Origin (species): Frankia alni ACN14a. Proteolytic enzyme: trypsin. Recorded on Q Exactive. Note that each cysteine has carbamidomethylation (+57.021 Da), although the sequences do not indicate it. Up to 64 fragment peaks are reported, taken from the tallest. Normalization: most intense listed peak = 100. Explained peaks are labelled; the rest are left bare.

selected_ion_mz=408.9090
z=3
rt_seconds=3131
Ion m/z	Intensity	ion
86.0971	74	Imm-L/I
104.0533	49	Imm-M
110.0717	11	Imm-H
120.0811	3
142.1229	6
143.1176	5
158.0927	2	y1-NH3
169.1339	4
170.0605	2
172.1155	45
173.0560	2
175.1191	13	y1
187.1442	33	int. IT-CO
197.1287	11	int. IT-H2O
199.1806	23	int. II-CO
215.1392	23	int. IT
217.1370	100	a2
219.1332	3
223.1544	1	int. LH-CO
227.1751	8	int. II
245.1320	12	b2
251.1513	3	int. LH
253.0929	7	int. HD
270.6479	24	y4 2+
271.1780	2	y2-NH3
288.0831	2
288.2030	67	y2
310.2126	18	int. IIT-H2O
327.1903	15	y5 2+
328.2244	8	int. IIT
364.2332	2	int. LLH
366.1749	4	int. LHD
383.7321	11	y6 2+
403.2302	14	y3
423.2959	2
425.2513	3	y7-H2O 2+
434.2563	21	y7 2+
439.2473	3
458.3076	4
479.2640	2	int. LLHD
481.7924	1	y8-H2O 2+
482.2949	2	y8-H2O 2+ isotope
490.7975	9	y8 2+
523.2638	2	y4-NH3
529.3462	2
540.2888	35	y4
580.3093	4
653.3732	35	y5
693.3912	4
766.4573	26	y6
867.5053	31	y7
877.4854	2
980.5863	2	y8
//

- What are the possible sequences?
  MIITLLHDLR
Chance of being right: 99%

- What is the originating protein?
  Probable acetyl-CoA acetyltransferase (FRAAL3973, Q0RIQ2), residues 356 to 365.

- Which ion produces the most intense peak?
  What appears at m/z 217.1370 is a2, namely the first 2 residues (MI), charge 1+, minus CO.